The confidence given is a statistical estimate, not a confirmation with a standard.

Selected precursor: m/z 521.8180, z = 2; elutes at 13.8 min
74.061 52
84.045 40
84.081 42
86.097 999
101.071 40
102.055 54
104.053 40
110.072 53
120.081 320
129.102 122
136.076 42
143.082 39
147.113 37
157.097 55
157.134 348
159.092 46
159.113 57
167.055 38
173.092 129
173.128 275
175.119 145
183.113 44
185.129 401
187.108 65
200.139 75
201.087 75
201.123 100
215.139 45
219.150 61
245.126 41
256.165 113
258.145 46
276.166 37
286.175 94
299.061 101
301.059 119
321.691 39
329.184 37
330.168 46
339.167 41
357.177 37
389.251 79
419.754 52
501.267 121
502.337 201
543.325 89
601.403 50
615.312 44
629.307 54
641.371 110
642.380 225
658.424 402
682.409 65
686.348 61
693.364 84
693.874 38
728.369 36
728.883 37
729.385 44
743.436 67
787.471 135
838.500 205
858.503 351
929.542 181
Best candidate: IAAEGVIITR [high, 99%]
Chemical formula: C46H83N13O14
Monoisotopic mass: 1041.6182 Da
Precursor mass error: +3.1 ppm
Bonds covered: 9 of 9
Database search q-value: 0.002
Observed mass: 1041.621 Da
Residues whose order the peaks leave open: none
Assignments: 175.119 is y1, 276.166 is y2, 389.251 is y3, 502.337 is y4, 601.403 is y5, 658.424 is y6, 787.471 is y7, 858.503 is y8, 929.542 is y9, 185.129 is b2, 256.165 is b3, 157.134 is a2, 129.102 is internal GV-CO, 143.082 is internal AA, 157.097 is internal GV, 173.092 is internal AE-CO, 201.087 is internal AE, 215.139 is internal IT, 357.177 is internal AEGV, 74.061 is Imm-T, 84.045 is Imm-E-H2O, 86.097 is Imm-L/I, 102.055 is Imm-E

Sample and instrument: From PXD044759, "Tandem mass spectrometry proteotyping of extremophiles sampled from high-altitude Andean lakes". Sample details: organism: unclassified Chromatiaceae bacterium; strain: isolate SS13; material: cells. Proteolysis: trypsin. Spectra from Q Exactive HF.